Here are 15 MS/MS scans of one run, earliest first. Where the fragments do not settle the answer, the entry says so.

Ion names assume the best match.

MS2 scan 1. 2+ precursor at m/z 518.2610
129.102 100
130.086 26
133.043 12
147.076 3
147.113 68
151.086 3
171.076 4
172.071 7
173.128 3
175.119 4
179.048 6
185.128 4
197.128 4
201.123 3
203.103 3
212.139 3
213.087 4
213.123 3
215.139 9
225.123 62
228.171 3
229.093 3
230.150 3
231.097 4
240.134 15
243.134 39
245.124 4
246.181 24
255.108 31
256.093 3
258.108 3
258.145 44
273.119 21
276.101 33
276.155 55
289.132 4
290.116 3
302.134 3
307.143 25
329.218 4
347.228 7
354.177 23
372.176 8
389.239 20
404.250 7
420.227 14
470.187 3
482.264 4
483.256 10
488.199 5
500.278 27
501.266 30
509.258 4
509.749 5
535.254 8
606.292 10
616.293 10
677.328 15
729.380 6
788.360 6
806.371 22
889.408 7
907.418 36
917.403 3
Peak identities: 147.11 y1 +K; 307.14 y2 +C[+57.0215]; 420.23 y3 +L; 535.25 y4 +D; 606.29 y5 +A; 677.33 y6 +A; 806.37 y7 +E; 907.42 y8 +T; 230.15 b2 +KT; 501.27 b5 +EAA; 616.29 b6 +D; 729.38 b7 +L; 889.41 b8 +C[+57.0215]; 129.10 y1-H2O; 130.09 y1-NH3; 289.13 y2-H2O; 290.12 y2-NH3; 788.36 y7-H2O; 212.14 b2-H2O; 213.12 b2-NH3; 483.26 b5-H2O; 509.26 parent-H2O++; 509.75 parent-NH3++; 258.11 internal AAD; 302.13 internal TEA; 133.04 Imm-C(cam)
Putative peptide: KTEAADLC[+57.0215]K
Reliability: firm
Alternatives: none in contention
Modified residues: carbamidomethylation on C8
Error: +0.8 ppm
Order not shown by the fragments: none

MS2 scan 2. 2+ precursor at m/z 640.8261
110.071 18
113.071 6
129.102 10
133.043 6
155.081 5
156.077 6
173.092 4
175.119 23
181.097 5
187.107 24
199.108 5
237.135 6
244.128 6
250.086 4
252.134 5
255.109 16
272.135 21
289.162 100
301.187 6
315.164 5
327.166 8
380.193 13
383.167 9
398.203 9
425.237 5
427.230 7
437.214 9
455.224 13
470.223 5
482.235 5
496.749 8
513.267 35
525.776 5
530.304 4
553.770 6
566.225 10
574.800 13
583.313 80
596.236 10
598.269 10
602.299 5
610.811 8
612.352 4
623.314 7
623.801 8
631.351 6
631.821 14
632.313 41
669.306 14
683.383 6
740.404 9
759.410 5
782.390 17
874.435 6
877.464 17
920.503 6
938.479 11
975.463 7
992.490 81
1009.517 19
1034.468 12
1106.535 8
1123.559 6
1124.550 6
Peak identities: 175.12 y1 +R; 289.16 y2 +N; 598.27 y5 +GHD; 669.31 y6 +A; 782.39 y7 +L; 938.48 y9 +GV; 1009.52 y10 +A; 583.31 y11++ +R; 272.14 b2 +DR; 612.35 b6; 683.38 b7 +A; 740.40 b8 +G; 877.46 b9 +H; 992.49 b10 +D; 496.75 b10++; 1106.54 b11 +N; 553.77 b11++; 574.80 y11-NH3++; 255.11 b2-NH3; 383.17 b4-NH3; 482.24 b5-NH3; 975.46 b10-NH3; 631.82 parent-H2O++; 632.31 parent-NH3++; 110.07 Imm-H
Putative peptide: DRAGVLAGHDNR
Reliability: firm
Alternatives: none in contention
Modified residues: none
Error: -0.4 ppm
Order not shown by the fragments: G4-V5

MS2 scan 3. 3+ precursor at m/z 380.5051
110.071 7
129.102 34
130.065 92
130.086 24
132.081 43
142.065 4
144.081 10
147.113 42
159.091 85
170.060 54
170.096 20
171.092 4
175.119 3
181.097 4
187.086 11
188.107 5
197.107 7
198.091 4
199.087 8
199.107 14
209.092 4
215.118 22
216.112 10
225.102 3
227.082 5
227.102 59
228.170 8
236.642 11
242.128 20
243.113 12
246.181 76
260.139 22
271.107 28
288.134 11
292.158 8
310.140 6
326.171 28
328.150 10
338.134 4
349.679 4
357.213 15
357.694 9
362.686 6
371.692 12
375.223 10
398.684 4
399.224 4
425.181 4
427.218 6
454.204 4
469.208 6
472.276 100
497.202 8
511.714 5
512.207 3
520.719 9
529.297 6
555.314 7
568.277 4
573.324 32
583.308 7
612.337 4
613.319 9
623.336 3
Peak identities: none
Putative peptide: unknown

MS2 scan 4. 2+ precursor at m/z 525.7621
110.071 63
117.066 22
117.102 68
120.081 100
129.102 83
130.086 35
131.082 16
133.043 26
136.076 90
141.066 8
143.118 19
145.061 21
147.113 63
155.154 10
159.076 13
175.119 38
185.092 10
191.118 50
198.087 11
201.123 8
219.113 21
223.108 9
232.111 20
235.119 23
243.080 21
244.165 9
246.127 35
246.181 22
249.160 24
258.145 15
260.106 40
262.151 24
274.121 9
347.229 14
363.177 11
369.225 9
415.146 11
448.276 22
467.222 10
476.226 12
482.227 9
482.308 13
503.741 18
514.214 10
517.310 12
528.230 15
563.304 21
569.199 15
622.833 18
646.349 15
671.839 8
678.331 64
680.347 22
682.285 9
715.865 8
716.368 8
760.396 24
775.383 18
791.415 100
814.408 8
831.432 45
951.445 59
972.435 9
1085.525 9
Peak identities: 147.11 y1 +K; 246.18 y2 +V; 347.23 y3 +T; 448.28 y4 +T; 563.30 y5 +D; 678.33 y6 +D; 791.42 y7 +L; 951.45 y8 +C[+57.0215]; 476.23 y8++; 260.11 b2 +VC[+57.0215]; 129.10 y1-H2O; 130.09 y1-NH3; 467.22 y8-H2O++; 232.11 a2; 133.04 Imm-C(cam)
Putative peptide: VC[+57.0215]LDDTTVK
Reliability: firm
Alternatives: none in contention
Modified residues: carbamidomethylation on C2
Error: +3.2 ppm
Order not shown by the fragments: none

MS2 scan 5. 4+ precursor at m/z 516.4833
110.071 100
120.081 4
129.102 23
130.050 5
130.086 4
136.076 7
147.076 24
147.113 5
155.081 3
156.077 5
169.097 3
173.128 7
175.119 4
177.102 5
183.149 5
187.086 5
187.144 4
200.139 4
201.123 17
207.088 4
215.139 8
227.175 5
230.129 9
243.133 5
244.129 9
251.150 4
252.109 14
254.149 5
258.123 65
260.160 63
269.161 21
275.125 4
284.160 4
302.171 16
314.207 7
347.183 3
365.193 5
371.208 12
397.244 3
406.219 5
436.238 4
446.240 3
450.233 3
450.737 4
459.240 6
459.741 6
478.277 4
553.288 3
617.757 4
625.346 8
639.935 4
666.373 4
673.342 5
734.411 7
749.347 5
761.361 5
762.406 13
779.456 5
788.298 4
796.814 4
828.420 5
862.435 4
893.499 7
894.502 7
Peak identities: none
Putative peptide: no confident match

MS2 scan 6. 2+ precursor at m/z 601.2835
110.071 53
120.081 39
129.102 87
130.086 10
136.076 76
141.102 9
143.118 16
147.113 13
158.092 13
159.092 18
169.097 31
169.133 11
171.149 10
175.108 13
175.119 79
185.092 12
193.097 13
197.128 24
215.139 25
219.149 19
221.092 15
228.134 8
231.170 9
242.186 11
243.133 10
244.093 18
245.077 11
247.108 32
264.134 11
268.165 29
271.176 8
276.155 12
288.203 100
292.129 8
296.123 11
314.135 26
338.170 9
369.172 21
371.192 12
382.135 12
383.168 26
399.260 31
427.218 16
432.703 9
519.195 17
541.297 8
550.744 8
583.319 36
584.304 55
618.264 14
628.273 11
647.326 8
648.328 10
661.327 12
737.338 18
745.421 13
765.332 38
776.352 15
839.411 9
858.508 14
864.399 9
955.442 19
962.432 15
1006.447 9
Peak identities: 175.11 y2 +GV; 338.17 y3 +Y; 628.27 b5; 765.33 b6 +H; 383.17 b6++; 864.40 b7 +V; 432.70 b7++; 219.15 a2; 737.34 a6; 382.14 internal HDE; 519.20 internal HDEH; 110.07 Imm-H; 120.08 Imm-F; 136.08 Imm-Y
Putative peptide: VFHDEHVYGV
Reliability: tentative
Alternatives: none in contention

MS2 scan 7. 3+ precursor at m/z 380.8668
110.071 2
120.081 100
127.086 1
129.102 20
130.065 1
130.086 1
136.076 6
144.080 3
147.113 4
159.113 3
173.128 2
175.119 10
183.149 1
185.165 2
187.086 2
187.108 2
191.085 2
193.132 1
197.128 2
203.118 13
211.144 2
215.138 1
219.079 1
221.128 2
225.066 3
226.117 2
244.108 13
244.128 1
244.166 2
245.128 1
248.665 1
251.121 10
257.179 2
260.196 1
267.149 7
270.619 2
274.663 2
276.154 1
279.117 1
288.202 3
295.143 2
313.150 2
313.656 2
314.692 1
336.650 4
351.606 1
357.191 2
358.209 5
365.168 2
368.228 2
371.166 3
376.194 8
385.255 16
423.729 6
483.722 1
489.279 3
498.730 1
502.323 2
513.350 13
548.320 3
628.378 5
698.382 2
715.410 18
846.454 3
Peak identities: 175.12 y1 +R; 288.20 y2 +L; 385.26 y3 +P; 193.13 y3++; 513.35 y4 +K; 257.18 y4++; 628.38 y5 +D; 314.69 y5++; 715.41 y6 +S; 358.21 y6++; 846.45 y7 +M; 423.73 y7++; 295.14 b2 +FF; 368.23 y3-NH3; 248.67 y4-NH3++; 698.38 y6-NH3; 267.15 a2; 183.15 internal PL-CO; 191.09 internal MS-CO; 211.14 internal PL; 219.08 internal MS; 244.13 internal DK; 251.12 internal FM-CO; 279.12 internal FM; 120.08 Imm-F
Putative peptide: FFMSDKPLR
Reliability: firm
Alternatives: none in contention
Modified residues: none
Error: -1.0 ppm
Order not shown by the fragments: none

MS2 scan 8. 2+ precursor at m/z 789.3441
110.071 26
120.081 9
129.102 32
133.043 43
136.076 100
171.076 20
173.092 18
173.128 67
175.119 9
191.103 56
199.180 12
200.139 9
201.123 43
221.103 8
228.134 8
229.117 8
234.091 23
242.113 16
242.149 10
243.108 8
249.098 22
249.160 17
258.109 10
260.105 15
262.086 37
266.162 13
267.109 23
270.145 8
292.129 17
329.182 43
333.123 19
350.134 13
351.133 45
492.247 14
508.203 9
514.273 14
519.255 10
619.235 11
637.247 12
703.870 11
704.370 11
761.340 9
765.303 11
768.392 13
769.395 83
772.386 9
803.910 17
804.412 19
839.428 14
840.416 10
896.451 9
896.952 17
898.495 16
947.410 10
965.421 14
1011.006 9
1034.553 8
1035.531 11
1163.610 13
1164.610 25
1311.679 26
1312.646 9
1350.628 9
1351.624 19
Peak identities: 191.10 y2 +TA; 351.13 y3 +C[+57.0215]; 201.12 b2 +SI; 329.18 b3 +Q; 492.25 b4 +Y; 965.42 b9; 173.09 y2-H2O; 333.12 y3-H2O; 761.34 b7-H2O; 947.41 b9-H2O; 173.13 a2; 258.11 internal AGE; 350.13 internal GEY; 508.20 internal QYTD; 133.04 Imm-C(cam); 136.08 Imm-Y
Putative peptide: SIQYTDAGEYVC[+57.0215]TA
Reliability: good
Alternatives: none in contention
Modified residues: carbamidomethylation on C12
Error: +1.3 ppm
Order not shown by the fragments: S1-I2, T5-E9, Y10-V11, T13-A14

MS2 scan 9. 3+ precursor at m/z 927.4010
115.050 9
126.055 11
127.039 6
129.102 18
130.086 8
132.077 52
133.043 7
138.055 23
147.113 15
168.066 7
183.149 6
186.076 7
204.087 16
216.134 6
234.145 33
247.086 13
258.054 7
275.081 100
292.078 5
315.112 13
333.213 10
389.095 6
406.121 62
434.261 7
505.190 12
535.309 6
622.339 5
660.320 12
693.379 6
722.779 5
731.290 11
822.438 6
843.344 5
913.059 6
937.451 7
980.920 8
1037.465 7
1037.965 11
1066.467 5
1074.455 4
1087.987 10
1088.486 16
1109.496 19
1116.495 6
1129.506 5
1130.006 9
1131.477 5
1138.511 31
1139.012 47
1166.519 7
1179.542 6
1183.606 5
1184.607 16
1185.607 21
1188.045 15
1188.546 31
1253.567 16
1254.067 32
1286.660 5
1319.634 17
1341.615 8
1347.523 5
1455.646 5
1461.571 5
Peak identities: none
Putative peptide: none found

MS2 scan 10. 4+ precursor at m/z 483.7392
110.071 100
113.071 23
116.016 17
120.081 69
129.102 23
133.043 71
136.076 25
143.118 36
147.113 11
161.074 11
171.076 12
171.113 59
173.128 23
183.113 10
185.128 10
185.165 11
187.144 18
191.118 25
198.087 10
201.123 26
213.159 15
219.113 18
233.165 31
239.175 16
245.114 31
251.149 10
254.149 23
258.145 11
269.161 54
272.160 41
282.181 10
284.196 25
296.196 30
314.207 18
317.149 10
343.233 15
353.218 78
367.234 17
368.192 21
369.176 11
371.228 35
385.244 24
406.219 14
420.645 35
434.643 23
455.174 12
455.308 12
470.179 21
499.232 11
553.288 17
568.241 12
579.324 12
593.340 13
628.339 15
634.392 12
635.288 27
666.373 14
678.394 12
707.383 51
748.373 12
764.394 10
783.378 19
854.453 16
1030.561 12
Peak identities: 269.16 y2 +HL; 406.22 y3 +H; 136.08 y3+++; 553.29 y4 +F; 666.37 y5 +L; 1030.56 y8 +HNI; 628.34 y10++ +PQ; 251.15 y2-H2O; 198.09 b2-H2O; 368.19 b4-H2O; 369.18 b4-NH3; 499.23 b5-H2O; 568.24 b10-H2O++; 258.15 internal SLG; 110.07 Imm-H; 120.08 Imm-F; 133.04 Imm-C(cam)
Putative peptide: QSLGMC[+57.0215]PQHNILFHHL
Reliability: good
Alternatives: none in contention
Modified residues: carbamidomethylation on C6
Error: -0.9 ppm
Order not shown by the fragments: Q1-C6, P7-Q8, H9-I11, H15-L16

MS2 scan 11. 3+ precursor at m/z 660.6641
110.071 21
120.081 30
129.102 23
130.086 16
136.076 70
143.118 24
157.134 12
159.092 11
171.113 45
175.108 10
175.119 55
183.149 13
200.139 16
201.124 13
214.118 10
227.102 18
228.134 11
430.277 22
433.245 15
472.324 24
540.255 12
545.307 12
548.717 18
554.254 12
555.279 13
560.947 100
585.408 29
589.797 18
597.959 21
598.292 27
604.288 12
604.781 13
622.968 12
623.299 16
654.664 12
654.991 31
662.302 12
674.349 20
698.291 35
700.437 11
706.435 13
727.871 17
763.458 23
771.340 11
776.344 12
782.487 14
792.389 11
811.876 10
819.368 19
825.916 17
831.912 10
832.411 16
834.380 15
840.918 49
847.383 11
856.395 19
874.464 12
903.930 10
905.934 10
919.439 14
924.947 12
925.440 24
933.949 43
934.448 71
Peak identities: none
Putative peptide: no confident match

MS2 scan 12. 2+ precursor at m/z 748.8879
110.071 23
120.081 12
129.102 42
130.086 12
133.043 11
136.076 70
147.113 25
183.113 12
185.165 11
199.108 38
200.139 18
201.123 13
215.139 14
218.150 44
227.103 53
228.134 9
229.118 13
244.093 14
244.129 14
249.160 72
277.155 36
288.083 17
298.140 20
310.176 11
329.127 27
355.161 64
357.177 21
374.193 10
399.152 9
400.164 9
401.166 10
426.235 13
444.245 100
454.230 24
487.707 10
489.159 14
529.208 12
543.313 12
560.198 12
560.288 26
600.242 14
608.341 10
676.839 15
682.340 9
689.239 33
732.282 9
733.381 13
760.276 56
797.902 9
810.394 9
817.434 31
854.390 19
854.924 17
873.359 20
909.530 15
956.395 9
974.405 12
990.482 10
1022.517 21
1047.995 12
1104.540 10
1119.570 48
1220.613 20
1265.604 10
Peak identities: 147.11 y1 +K; 310.18 y2 +Y; 608.34 y5 +ANL; 1022.52 y8 +D[+57.0215]EL; 1119.57 y9 +P; 560.29 y9++; 1220.61 y10 +T; 277.16 b2 +YI; 129.10 y1-H2O; 130.09 y1-NH3; 249.16 a2; 399.15 internal PD[+57.0215]E; 136.08 Imm-Y
Putative peptide: YITPD[+57.0215]ELANLYK
Reliability: tentative
Alternatives: YITPDE[+57.0215]LANLYK [speculative]

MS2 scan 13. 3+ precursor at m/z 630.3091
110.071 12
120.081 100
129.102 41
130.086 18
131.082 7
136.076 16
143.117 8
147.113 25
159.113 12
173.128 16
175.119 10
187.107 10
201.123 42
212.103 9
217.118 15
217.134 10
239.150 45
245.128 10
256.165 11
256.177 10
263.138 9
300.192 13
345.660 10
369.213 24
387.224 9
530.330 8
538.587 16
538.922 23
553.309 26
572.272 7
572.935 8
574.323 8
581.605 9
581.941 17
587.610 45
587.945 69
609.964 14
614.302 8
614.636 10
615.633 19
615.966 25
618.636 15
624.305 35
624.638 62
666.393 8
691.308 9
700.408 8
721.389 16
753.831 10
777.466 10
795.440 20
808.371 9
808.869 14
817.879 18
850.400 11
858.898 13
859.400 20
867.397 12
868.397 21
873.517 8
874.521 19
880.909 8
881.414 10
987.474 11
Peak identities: 147.11 y1 +K; 256.18 b2 +VR; 553.31 b5 +PAE; 666.39 b6 +L; 795.44 b7 +E; 129.10 y1-H2O; 130.09 y1-NH3; 808.37 y14-H2O++; 808.87 y14-NH3++; 239.15 b2-NH3; 120.08 b2-NH3++; 624.31 parent-H2O+++; 624.64 parent-NH3+++
Putative peptide: VRPAELEQFESTIGFK with a calcium ion in place of two protons (+37.947 Da) (unlocalised)
Reliability: tentative
Alternatives: none in contention

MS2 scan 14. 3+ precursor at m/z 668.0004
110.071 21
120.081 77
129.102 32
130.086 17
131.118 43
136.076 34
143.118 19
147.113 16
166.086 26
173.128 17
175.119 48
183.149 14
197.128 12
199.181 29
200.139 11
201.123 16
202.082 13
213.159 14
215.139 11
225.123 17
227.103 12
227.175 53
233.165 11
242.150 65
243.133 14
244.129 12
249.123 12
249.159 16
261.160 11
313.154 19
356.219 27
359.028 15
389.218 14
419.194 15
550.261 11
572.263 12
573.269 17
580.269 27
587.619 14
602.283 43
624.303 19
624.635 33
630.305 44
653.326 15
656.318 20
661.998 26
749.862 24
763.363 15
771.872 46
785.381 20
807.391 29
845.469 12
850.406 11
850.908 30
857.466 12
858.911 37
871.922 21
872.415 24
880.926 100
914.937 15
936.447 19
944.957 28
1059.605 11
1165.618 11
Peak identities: 175.12 y1 +R; 857.47 y7; 1165.62 y11; 771.87 y14++ +PLE[+37.9469]; 807.39 y15++ +A; 880.93 y16++ +F; 587.62 y16+++; 944.96 y17++ +Q; 630.31 y17+++; 242.15 b2 +IQ; 389.22 b3 +F; 763.36 y14-NH3++; 871.92 y16-H2O++; 872.42 y16-NH3++; 936.45 y17-NH3++; 225.12 b2-NH3; 662.00 parent-H2O+++; 120.08 Imm-F
Putative peptide: IQFAPLEPGPGPWAQTVR, carrying a calcium ion in place of two protons (+37.947 Da) at an undetermined site
Reliability: tentative
Alternatives: none in contention

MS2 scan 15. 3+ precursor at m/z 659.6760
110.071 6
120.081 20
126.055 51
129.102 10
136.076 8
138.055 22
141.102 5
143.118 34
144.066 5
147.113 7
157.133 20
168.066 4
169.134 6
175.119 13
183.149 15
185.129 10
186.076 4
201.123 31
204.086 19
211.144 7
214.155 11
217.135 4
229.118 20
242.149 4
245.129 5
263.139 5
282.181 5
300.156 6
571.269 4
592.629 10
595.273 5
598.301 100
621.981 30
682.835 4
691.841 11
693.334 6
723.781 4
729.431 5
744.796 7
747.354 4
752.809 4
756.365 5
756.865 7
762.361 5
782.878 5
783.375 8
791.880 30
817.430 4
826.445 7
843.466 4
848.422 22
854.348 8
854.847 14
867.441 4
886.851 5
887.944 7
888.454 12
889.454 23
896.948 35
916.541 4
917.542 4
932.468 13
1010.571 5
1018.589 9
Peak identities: none
Putative peptide: no reliable match

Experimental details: The sample was sourced from Bos taurus. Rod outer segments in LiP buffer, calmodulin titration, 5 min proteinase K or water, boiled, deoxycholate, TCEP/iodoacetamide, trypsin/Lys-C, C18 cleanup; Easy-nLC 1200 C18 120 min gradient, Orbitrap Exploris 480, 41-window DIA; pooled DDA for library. Sample conditions: material: rod outer segment membranes. The peptides come from proteins digested with trypsin. Spectra from Orbitrap Exploris 480, fragmentation method HCD.